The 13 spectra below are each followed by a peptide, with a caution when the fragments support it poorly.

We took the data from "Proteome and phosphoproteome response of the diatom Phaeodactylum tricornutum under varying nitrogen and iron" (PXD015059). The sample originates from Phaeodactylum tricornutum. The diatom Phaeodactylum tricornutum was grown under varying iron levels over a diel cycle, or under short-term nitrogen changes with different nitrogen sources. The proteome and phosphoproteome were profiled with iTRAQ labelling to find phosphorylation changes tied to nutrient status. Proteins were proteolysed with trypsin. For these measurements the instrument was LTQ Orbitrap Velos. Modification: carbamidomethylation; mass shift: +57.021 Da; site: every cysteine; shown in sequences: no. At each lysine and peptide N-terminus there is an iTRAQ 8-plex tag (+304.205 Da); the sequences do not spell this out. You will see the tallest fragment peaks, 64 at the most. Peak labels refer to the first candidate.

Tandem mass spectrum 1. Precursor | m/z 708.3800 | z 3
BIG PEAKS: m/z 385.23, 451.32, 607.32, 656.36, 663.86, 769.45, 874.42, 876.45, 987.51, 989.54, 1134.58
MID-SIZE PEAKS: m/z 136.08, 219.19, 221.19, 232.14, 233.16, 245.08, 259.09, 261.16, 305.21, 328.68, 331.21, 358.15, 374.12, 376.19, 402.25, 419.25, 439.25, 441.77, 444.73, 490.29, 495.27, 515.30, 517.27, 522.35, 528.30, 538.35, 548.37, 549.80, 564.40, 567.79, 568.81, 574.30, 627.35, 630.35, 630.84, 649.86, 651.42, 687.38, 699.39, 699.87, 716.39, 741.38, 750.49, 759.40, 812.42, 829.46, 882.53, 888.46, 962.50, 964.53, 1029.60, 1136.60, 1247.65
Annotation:
  232.14 y2 +GR
  331.21 y3 +V
  402.25 y4 +A
  517.27 y5 +D
  630.35 y6 +I
  759.40 y7 +E
  874.42 y8 +D
  987.51 y9 +I
  1134.58 y10 +F
  567.79 y10 2+
  1247.65 y11 +I
  419.25 b1 +N
  490.29 b2 +A
  876.45 b5 +P[Oxidation]CI
  989.54 b6 +I
  1136.60 b7 +F
  741.38 y7-H2O
  233.16 int IF-CO
  245.08 int DE
  261.16 int IF
  376.19 int FID
Rank 1: NAP[Oxidation]CIIFIDEIDAVGR (75%)

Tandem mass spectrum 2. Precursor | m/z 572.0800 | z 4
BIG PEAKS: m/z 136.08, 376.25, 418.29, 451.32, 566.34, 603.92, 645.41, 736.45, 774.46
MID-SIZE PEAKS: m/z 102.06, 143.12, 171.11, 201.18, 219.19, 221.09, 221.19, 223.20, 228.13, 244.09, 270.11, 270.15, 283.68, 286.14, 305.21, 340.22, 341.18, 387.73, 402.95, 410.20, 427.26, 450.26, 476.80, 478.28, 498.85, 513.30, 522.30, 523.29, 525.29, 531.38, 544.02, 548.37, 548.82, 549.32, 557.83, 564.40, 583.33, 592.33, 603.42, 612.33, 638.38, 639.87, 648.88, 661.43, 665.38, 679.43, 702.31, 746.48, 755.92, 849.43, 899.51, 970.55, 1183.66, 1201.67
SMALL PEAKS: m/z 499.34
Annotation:
  451.32 y1 +K
  566.34 y2 +D
  283.68 y2 2+
  679.43 y3 +L
  340.22 y3 2+
  736.45 y4 +G
  899.51 y5 +Y
  450.26 y5 2+
  970.55 y6 +A
  755.92 y12 2+
  418.29 b1 +I
  531.38 b2 +I
  645.41 b3 +N
  774.46 b4 +E
  1201.67 b9
  549.32 y2-NH3
  1183.66 b9-H2O
  143.12 int GL-CO
  171.11 int GL
  221.09 int YG
  228.13 int IN
  244.09 int NE
  270.15 int PTA
  286.14 int GLD
  341.18 int PTAA
  102.06 imm(E)
  136.08 imm(Y)
  305.21 whole tag
Rank 1: IINEPTAASLAYGLDK as its M+1 isotope (99%)
Chemical formula: C89[13C]14H170N24[15N]2O31 | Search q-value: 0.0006 | Stretches of unproven order: P5-S9

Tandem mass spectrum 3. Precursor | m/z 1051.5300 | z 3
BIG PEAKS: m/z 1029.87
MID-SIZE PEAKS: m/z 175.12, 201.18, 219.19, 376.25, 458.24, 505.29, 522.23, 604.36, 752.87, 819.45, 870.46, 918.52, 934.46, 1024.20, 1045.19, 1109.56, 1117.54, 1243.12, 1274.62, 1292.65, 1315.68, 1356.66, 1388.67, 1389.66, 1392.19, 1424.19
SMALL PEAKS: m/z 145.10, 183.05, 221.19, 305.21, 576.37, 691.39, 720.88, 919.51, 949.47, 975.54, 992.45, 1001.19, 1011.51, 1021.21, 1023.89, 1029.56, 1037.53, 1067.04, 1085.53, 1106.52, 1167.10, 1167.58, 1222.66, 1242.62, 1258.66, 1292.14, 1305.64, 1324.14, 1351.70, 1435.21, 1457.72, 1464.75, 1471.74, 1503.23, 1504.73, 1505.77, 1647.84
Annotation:
  175.12 y1 +R
  522.23 y4 +AM[Oxidation]E
  934.46 y8
  1106.52 y10 +GD
  1504.73 y13 +REI
  752.87 y13 2+
  1117.54 y21 2+
  1274.62 y24 2+ +SQV
  1324.14 y25 2+ +V
  1388.67 y26 2+ +E
  376.25 b1 +A
  505.29 b2 +E
  604.36 b3 +V
  691.39 b4 +S
  819.45 b5 +Q
  918.52 b6 +V
  975.54 b7 +G
  1647.84 b14
  1109.56 b19 2+
  1222.66 b21 2+ +LI
  1315.68 b23 2+ +AD
  458.24 y4-CH4SO
  870.46 y8-CH4SO
  720.88 y13-CH4SO 2+
  1085.53 y21-CH4SO 2+
  1242.62 y24-CH4SO 2+
  1356.66 y26-CH4SO 2+
  576.37 a3
  1029.87 precursor-CH4SO 3+
  1045.19 precursor-H2O 3+
  305.21 whole tag
  1243.12 y24-CH4SO 2+ isotope
Rank 1: AEVSQVGTISANADREIGDLIADAM[Oxidation]ER as its M+1 isotope (99%)
Chemical formula: C123[13C]7H219N38[15N]O49S | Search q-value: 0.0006 | Stretches of unproven order: T8-D14, R15-I17, G18-D19, A22-D23, A24-E26

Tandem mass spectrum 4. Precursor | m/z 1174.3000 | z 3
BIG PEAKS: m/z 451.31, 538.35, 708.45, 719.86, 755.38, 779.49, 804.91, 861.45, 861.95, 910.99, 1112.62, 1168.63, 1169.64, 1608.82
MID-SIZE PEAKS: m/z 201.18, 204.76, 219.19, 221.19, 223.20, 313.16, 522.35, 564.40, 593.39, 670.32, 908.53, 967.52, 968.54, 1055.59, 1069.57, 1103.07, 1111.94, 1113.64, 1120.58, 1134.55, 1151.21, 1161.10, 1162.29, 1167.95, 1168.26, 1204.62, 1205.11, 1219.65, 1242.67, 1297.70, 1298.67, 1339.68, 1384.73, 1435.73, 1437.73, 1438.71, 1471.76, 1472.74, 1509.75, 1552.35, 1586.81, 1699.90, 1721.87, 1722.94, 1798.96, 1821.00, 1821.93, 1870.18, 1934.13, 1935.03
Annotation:
  451.31 y1 +K
  538.35 y2 +S
  708.45 y4 +GI
  779.49 y5 +A
  908.53 y6 +E
  1055.59 y7 +F
  1112.62 y8 +G
  1169.64 y9 +G
  1297.70 y10 +Q
  1384.73 y11 +S
  1471.76 y12 +S
  1586.81 y13 +D
  1699.90 y14 +I
  1798.96 y15 +V
  1438.71 b11
  1509.75 b12 +A
  1608.82 b13 +V
  1721.87 b14 +L
  1821.00 b15 +V
  1167.95 precursor-H2O 3+
  1168.26 precursor-NH3 3+
Rank 1: NM[Oxidation]ITGTSQADVAVLVIDSSQGGFEAGISK as its M+1 isotope (98%)
Chemical formula: C137[13C]14H251N39[15N]2O52S | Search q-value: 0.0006 | Stretches of unproven order: N1-V11, G26-I27

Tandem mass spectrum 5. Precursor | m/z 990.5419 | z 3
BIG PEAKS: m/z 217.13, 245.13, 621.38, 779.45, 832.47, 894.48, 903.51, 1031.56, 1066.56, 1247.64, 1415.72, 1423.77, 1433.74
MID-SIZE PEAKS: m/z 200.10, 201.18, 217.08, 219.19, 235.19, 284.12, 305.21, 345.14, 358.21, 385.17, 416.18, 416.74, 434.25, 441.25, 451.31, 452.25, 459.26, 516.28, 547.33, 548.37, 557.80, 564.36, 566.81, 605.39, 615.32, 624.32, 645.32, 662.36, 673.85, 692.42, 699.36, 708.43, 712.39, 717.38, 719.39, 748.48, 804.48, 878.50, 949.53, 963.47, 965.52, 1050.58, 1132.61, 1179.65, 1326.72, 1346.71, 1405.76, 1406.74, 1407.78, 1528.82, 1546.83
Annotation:
  451.31 y1 +K
  564.36 y2 +P[Oxidation]
  621.38 y3 +G
  708.43 y4 +S
  779.45 y5 +A
  894.48 y6 +D
  965.52 y7 +A
  1066.56 y8 +T
  1179.65 y9 +I
  1326.72 y10 +F
  1423.77 y11 +P
  712.39 y11 2+
  434.25 b1 +E
  547.33 b2 +L
  662.36 b3 +D
  719.39 b4 +G
  832.47 b5 +L
  903.51 b6 +A
  1031.56 b7 +Q
  1132.61 b8 +T
  1247.64 b9 +D
  1346.71 b10 +V
  1433.74 b11 +S
  1546.83 b12 +L
  1405.76 y11-H2O
  1406.74 y11-NH3
  1415.72 b11-H2O
  1528.82 b12-H2O
  804.48 a5
  200.10 int AQ
  217.08 int TD
  217.13 int PF-CO
  245.13 int PF
  345.14 int QTD
  358.21 int LPF
  459.26 int PFIT
  645.32 int PFITAD
Rank 1: ELDGLAQTDVSLPFITADASGP[Oxidation]K (75%)

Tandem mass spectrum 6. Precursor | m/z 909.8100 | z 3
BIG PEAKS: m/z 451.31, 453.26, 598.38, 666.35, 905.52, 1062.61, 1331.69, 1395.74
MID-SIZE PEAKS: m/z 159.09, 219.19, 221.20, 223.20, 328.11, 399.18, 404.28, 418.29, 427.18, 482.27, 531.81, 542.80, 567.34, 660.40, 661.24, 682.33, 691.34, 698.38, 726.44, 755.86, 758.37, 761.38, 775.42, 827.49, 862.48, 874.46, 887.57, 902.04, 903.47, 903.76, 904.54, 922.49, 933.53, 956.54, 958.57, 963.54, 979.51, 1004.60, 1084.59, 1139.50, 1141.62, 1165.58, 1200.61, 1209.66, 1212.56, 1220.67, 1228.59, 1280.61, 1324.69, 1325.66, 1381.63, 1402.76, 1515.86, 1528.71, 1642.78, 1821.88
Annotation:
  451.31 y1 +K
  905.52 y5
  453.26 y5 2+
  1004.60 y6 +V
  1331.69 y9 +PDD
  666.35 y9 2+
  404.28 b1 +V
  567.34 b2 +Y
  963.54 b6
  1062.61 b7 +V
  1324.69 b9 +FD
  1395.74 b10 +A
  903.47 precursor-H2O 3+
  328.11 int PDD
  427.18 int PDDV
Rank 1: VYPLDAVFDAPDDVPDEIK as its M+1 isotope (99%)
Chemical formula: C111[13C]14H192N26[15N]2O39 | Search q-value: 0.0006 | Stretches of unproven order: P3-A6, F8-D9, P11-D13, P15-I18

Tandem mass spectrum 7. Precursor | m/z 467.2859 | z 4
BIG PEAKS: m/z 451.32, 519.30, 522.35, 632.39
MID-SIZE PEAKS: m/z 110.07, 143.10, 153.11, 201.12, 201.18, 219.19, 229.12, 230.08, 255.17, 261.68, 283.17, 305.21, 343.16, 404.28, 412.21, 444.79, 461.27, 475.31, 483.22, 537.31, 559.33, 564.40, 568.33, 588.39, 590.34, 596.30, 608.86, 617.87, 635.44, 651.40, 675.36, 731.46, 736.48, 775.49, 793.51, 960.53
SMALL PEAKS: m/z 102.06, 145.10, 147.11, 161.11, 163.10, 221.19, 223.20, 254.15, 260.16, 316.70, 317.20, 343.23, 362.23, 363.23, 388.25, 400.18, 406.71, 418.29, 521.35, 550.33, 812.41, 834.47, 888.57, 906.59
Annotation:
  451.32 y1 +K
  522.35 y2 +A
  261.68 y2 2+
  635.44 y3 +I
  736.48 y4 +T
  793.51 y5 +G
  906.59 y6 +L
  568.33 y8 2+ +NN[Deamidated]
  617.87 y9 2+ +V
  404.28 b1 +V
  519.30 b2 +D
  632.39 b3 +L
  731.46 b4 +V
  960.53 b6 +NN[Deamidated]
  775.49 y5-H2O
  388.25 y5-H2O 2+
  888.57 y6-H2O
  444.79 y6-H2O 2+
  559.33 y8-H2O 2+
  608.86 y9-H2O 2+
  201.12 int DL-CO
  229.12 int DL
  230.08 int NN[Deamidated]
  343.16 int NN[Deamidated]L
  400.18 int NN[Deamidated]LG
  305.21 whole tag
Rank 1: VDLVNN[Deamidated]LGTIAK (55%) or VDLVN[Deamidated]NLGTIAK (45%)
The peaks do not settle the modification site.

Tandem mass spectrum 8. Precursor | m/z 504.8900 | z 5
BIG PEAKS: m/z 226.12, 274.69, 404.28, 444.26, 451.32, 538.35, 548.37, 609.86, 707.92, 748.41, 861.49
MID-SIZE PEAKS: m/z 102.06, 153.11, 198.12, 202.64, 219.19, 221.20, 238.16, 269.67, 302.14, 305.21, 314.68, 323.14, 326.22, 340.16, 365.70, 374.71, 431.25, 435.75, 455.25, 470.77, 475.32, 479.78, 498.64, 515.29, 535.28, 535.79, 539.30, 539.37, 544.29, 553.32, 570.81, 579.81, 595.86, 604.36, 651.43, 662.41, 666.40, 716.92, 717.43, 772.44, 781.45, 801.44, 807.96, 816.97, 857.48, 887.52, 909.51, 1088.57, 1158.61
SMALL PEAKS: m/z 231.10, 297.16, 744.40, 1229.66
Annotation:
  451.32 y1 +K
  548.37 y2 +P
  274.69 y2 2+
  662.41 y3 +N
  887.52 y5 +PQ
  444.26 y5 2+
  479.78 y6 2+ +A
  707.92 y10 2+
  404.28 b1 +V
  475.32 b2 +A
  772.44 b5 +PEA
  909.51 b6 +H
  455.25 b6 2+
  553.32 b8 2+ +PV
  609.86 b9 2+ +L
  666.40 b10 2+ +L
  716.92 b11 2+ +T
  781.45 b12 2+ +E
  816.97 b13 2+ +A
  435.75 y5-NH3 2+
  535.79 y7-NH3 2+
  807.96 b13-H2O 2+
  198.12 int PQ-CO
  226.12 int PQ
  231.10 int TE
  297.16 int APQ
  340.16 int PQN
  102.06 imm(E)
  305.21 whole tag
  717.43 b11 2+ isotope
Rank 1: VAPEAHPVLLTEAPQNPK as its M+1 isotope (99%)
Chemical formula: C100[13C]14H187N29[15N]2O32 | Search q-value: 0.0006 | Stretches of unproven order: P3-A5, P7-V8, P14-Q15

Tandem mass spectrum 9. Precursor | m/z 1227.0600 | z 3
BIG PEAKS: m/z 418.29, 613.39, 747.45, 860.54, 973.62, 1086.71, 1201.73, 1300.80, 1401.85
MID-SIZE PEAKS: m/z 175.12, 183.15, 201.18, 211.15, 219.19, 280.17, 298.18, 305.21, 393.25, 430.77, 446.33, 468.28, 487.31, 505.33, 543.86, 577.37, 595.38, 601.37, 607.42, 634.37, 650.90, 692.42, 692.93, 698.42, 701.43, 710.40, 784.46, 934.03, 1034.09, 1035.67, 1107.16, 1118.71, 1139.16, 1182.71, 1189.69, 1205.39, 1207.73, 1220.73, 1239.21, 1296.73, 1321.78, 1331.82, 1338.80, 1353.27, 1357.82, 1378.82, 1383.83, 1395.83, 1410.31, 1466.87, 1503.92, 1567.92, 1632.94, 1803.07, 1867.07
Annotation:
  175.12 y1 +R
  607.42 y2 +K
  1035.67 y6
  1182.71 y7 +M[Oxidation]
  1338.80 y9 +GV
  1395.83 y10 +G
  698.42 y10 2+
  1466.87 y11 +A
  1567.92 y12 +T
  784.46 y12 2+
  1867.07 y15 +GLE
  934.03 y15 2+
  1034.09 y17 2+ +SL
  1139.16 y19 2+ +PL
  1189.69 y20 2+ +T
  1239.21 y21 2+ +V
  1296.73 y22 2+ +D
  1353.27 y23 2+ +L
  418.29 b1 +L
  505.33 b2 +S
  634.37 b3 +E
  747.45 b4 +L
  860.54 b5 +L
  973.62 b6 +L
  1086.71 b7 +L
  1201.73 b8 +D
  1300.80 b9 +V
  1401.85 b10 +T
  1118.71 y7-CH4SO
  1321.78 y9-NH3
  1331.82 y10-CH4SO
  1503.92 y12-CH4SO
  1803.07 y15-CH4SO
  1107.16 y19-CH4SO 2+
  487.31 b2-H2O
  1383.83 b10-H2O
  1205.39 precursor-CH4SO 3+
  1220.73 precursor-H2O 3+
  183.15 int PL-CO
  211.15 int PL
  280.17 int VTP-H2O
  298.18 int VTP
  468.28 int PLSLG
  305.21 whole tag
Rank 1: LSELLLLDVTPLSLGLETAGGVM[Oxidation]TTLIKR as its M+1 isotope (99%)
Chemical formula: C151[13C]14H289N39[15N]2O49S | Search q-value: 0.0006 | Stretches of unproven order: P11-L12, S13-L14, G15-E17, G21-V22, T24-I27

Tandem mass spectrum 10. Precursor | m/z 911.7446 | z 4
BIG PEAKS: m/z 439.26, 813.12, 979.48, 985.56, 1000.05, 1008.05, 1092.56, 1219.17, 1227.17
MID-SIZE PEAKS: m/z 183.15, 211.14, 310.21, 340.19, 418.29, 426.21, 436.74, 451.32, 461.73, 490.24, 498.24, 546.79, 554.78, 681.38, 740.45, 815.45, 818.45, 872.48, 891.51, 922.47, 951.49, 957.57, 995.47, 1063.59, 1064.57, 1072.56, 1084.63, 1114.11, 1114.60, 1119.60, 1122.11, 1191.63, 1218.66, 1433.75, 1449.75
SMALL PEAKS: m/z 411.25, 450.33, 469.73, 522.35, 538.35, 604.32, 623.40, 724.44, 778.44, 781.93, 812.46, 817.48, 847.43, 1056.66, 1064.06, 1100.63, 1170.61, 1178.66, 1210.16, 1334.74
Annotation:
  451.32 y1 +K
  522.35 y2 +A
  623.40 y3 +T
  724.44 y4 +T
  1433.75 y11
  1000.05 y16 2+
  1064.57 y17 2+ +E
  1114.11 y18 2+ +V
  1227.17 y20 2+ +P[Oxidation]I
  818.45 y20 3+
  418.29 b1 +I
  922.47 b5
  979.48 b6 +G
  1092.56 b7 +L
  1191.63 b8 +V
  1218.66 y20-NH3 2+
  951.49 a6
  340.19 int PEI
  439.26 int IVEP
  681.38 int PEILID
Rank 1: ICQESGLVP[Oxidation]IVEPEILIDGTHDLATTAK (35%) or ICQESGLVPIVEP[Oxidation]EILIDGTHDLATTAK (20%) or ICQESGLVPIVEPEILIDGTH[Oxidation]DLATTAK (10%)
The peaks do not settle the modification site.

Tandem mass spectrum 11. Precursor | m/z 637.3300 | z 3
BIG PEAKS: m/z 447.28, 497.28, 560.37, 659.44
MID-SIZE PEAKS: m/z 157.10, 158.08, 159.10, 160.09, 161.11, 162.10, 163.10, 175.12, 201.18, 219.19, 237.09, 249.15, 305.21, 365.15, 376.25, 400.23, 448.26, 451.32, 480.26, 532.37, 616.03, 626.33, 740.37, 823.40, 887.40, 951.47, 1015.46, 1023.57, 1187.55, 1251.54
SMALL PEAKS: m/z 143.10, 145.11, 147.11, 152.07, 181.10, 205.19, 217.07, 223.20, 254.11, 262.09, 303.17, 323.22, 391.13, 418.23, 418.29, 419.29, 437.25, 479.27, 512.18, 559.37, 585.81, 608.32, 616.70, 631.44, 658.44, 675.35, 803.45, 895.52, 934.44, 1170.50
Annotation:
  175.12 y1 +R
  303.17 y3 +GA
  400.23 y4 +P
  497.28 y5 +P
  249.15 y5 2+
  626.33 y6 +E
  740.37 y7 +N
  1251.54 y11
  376.25 b1 +A
  447.28 b2 +A
  560.37 b3 +L
  659.44 b4 +V
  480.26 y5-NH3
  608.32 y6-H2O
  419.29 a2
  532.37 a3
  631.44 a4
  512.18 int YGQM[Dioxidation]
Rank 1: AALVYGQM[Dioxidation]NEPPGAR (90%)
Chemical formula: C75[13C]7H132N23[15N]O26S | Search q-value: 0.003 | Stretches of unproven order: Y5-M8, G13-A14

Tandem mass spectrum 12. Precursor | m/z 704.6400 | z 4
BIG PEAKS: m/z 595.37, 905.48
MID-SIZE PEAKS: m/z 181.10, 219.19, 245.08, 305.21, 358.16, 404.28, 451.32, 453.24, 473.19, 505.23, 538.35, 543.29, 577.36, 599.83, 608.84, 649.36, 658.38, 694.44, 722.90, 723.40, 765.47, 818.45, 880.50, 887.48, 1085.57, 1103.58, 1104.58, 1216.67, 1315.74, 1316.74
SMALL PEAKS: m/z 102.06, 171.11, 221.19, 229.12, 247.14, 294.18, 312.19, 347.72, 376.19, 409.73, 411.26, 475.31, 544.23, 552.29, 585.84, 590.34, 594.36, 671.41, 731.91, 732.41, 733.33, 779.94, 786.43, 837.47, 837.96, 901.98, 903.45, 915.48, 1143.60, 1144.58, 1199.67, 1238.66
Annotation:
  451.32 y1 +K
  538.35 y2 +S
  595.37 y3 +G
  694.44 y4 +V
  347.72 y4 2+
  765.47 y5 +A
  880.50 y6 +D
  404.28 b1 +V
  475.31 b2 +A
  590.34 b3 +D
  818.45 b5 +DL
  905.48 b6 +S
  1103.58 b8 +PT
  1216.67 b9 +I
  1315.74 b10 +V
  577.36 y3-H2O
  887.48 b6-H2O
  1085.57 b8-H2O
  171.11 int AV
  229.12 int DL
  245.08 int DE
  247.14 int VF
  294.18 int PTI-H2O
  312.19 int PTI
  358.16 int IDE
  376.19 int FID
  411.26 int PTIV
  473.19 int DEID
  505.23 int FIDE
  671.41 int PTIVFI
  102.06 imm(E)
  305.21 whole tag
  1104.58 b8 isotope
  1316.74 b10 isotope
Rank 1: VADDLSPTIVFIDEIDAVGSK as its M+3 isotope (99%)
Chemical formula: C112[13C]14H206N28[15N]2O41 | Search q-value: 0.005 | Stretches of unproven order: D4-L5, P7-T8, F11-I15

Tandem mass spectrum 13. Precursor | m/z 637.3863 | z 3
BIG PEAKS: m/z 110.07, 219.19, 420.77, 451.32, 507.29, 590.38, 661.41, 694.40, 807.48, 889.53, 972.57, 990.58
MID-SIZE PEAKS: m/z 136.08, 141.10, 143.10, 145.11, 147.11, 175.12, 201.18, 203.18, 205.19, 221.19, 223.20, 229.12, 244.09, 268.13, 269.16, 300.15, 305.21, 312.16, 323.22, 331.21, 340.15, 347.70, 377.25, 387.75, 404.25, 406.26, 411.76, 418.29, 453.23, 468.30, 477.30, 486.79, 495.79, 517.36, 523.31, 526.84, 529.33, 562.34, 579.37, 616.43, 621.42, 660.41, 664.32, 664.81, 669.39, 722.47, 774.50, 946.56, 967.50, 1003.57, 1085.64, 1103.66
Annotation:
  451.32 y1 +K
  579.37 y2 +Q
  694.40 y3 +N[Deamidated]
  347.70 y3 2+
  807.48 y4 +I
  404.25 y4 2+
  406.26 b1 +T
  477.30 b2 +A
  590.38 b3 +I
  661.41 b4 +A
  774.50 b5 +I
  889.53 b6 +D
  990.58 b7 +T
  1103.66 b8 +I
  562.34 y2-NH3
  972.57 b7-H2O
  1085.64 b8-H2O
  229.12 int ID
  244.09 int N[Deamidated]Q
  300.15 int AID
  305.21 whole tag
Rank 1: TAIAIDTIIN[Deamidated]QK (95%)
Chemical formula: C71[13C]14H148N20[15N]2O26 | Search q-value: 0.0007 | Stretches of unproven order: none